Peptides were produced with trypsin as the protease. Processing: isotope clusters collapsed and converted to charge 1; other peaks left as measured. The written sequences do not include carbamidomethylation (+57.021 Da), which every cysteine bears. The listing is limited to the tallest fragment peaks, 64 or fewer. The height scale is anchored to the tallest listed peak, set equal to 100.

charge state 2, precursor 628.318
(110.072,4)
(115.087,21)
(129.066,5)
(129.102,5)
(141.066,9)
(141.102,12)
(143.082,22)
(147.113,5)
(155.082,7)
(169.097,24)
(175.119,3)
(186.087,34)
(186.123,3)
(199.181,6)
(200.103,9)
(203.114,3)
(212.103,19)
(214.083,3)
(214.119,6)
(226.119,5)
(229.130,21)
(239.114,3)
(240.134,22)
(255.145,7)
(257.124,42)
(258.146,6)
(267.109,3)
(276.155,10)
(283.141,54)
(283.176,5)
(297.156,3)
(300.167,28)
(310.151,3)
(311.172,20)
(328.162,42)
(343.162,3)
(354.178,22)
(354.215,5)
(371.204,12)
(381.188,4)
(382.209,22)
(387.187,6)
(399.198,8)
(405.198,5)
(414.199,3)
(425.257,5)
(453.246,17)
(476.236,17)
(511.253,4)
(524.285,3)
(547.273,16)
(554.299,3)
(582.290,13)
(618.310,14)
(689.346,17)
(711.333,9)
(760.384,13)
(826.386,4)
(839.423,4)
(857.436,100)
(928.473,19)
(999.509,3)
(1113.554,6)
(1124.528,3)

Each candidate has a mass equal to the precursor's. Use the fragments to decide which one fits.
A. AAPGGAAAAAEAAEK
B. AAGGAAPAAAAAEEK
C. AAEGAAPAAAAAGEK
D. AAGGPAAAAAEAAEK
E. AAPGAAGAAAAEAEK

Option B: AAGGAAPAAAAAEEK. Number of matched b and y ions: 11 for A, 17 for B, 4 for C, 12 for D and 11 for E.

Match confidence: 0.99
Explained peaks: y1 = 147.113, y2 = 276.155, y3 = 405.198, y4 = 476.236, y5 = 547.273, y6 = 618.310, y7 = 689.346, y8 = 760.384, y9 = 857.436, y10 = 928.473, y11 = 999.509, y13 = 1113.554, b2 = 143.082, b3 = 200.103, b4 = 257.124, b5 = 328.162, b6 = 399.198, y1-H2O = 129.102, y2-H2O = 258.146, y3-H2O = 387.187, y9-H2O = 839.423, b4-H2O = 239.114, b5-H2O = 310.151, b6-H2O = 381.188, a2 = 115.087, a4 = 229.130, a5 = 300.167, a6 = 371.204, int. AG = 129.066, int. AP-CO = 141.102, int. AP = 169.097, int. AGG = 186.087, int. AAA = 214.119, int. AAP = 240.134, int. GAAP = 297.156, int. AAPA = 311.172, int. AAAE = 343.162, int. PAAAA = 382.209, int. PAAAAA = 453.246